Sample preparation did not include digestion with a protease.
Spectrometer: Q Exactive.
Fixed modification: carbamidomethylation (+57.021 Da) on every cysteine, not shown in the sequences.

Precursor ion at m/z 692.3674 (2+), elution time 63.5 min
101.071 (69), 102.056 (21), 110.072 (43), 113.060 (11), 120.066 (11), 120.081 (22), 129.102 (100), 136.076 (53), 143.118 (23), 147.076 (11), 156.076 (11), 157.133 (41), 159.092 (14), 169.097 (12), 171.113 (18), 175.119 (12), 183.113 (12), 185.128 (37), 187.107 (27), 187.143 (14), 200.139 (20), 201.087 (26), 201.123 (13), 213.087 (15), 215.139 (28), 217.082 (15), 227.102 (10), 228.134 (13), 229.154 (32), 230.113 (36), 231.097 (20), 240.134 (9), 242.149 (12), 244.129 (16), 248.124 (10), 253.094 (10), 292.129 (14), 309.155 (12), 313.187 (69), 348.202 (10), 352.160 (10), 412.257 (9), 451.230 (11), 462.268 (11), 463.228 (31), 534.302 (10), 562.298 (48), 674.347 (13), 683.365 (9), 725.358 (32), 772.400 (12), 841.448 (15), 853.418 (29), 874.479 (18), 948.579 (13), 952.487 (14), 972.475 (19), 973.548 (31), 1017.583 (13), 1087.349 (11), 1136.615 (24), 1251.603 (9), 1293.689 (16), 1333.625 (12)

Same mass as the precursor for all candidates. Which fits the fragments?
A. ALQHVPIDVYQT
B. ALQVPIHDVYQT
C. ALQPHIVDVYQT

Candidate B. For the b and y ions, the match counts are 7 for A, 9 for B and 7 for C.

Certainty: confident, 99%
Fragment ions:
101.071 imm Q
102.056 y1-H2O+
110.072 imm H
120.066 y1+
136.076 imm Y
157.133 a2+
185.128 b2+
230.113 y2-H2O+
231.097 y2-NH3+
248.124 y2+
313.187 b3+
348.202 internal PIH
352.160 internal HDV
412.257 b4+
463.228 internal PIHD
562.298 internal PIHDV
683.365 p-H2O++
725.358 internal PIHDVY
874.479 b8+
972.475 y8+
973.548 b9+
1136.615 b10+